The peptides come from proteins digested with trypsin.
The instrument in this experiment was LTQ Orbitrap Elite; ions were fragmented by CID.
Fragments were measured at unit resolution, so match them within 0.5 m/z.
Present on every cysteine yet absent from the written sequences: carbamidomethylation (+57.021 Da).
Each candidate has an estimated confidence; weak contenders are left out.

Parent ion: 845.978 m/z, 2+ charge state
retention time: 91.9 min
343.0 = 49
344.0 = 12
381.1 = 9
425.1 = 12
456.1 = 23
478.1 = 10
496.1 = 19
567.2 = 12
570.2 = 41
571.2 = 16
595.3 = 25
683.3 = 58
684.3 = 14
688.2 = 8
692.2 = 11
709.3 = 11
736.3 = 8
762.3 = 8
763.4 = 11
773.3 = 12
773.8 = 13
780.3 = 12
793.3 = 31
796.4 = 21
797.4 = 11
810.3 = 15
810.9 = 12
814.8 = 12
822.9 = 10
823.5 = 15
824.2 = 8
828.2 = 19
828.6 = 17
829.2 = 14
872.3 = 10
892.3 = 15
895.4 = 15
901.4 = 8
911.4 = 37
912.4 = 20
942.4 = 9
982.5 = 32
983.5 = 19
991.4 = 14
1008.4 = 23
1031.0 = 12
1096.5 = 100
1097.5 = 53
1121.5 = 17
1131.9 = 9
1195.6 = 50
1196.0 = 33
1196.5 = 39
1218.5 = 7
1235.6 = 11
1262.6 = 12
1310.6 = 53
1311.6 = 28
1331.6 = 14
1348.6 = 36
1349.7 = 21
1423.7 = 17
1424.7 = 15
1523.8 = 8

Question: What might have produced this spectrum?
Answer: APVLDVNADILNLPAR
Est. probability: 99%

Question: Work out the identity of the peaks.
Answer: y3 (343.0); b4 (381.1); y4 or y8(2+) (456.1); b5-18 (478.1); b5 (496.1); a6 (567.2); y5 (570.2); y5 M+1 (571.2); b6 (595.3); y6 (683.3); y6 M+1 (684.3); b7-17 (692.2); b7 (709.3); b8-18 or y14(2+) (762.3); b8 (780.3); y7 (796.4); y7 M+1 (797.4); y15(2+) (810.3); b9 (895.4); y8 (911.4); y8 M+1 (912.4); y9 (982.5); y9 M+1 (983.5); b10-17 (991.4); b10 (1008.4); y10 (1096.5); y10 M+1 (1097.5); b11 (1121.5); y11 (1195.6); b12-17 (1218.5); b12 (1235.6); y12 (1310.6); y12 M+1 (1311.6); b13-17 (1331.6); b13 (1348.6); b13 M+1 (1349.7); y13 (1423.7); y13 M+1 (1424.7)

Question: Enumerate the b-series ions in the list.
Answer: b4, b5, b6, b7, b8, b9, b10, b11, b12 and b13.